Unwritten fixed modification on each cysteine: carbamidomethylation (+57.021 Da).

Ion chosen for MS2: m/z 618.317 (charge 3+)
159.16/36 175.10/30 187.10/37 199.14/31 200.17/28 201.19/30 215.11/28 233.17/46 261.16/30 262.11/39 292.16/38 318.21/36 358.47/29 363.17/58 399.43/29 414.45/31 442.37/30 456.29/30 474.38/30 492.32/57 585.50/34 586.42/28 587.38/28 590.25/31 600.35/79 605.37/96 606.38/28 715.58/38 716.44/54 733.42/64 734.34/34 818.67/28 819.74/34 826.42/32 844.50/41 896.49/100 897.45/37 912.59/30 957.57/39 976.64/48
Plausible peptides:
* AKELWDTLYQLETDK (confident)
Monoisotopic mass: 1851.9254 Da | Share of listed intensity explained: 43% | Organism: Mus musculus
Matched peaks:
159.16: Imm-W
262.11: y2
363.17: y3
442.37: b4
492.32: y4
605.37: y5
606.38: y5 isotope
733.42: y6
734.34: y6 isotope
818.67: y13-H2O^2
844.50: b7
896.49: y7
897.45: y7 isotope
957.57: b8

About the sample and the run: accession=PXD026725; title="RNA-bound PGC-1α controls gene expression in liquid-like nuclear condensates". Taxonomy: Mus musculus. Protein digestion was performed with trypsin. Fragment m/z values are accurate only to about 0.5.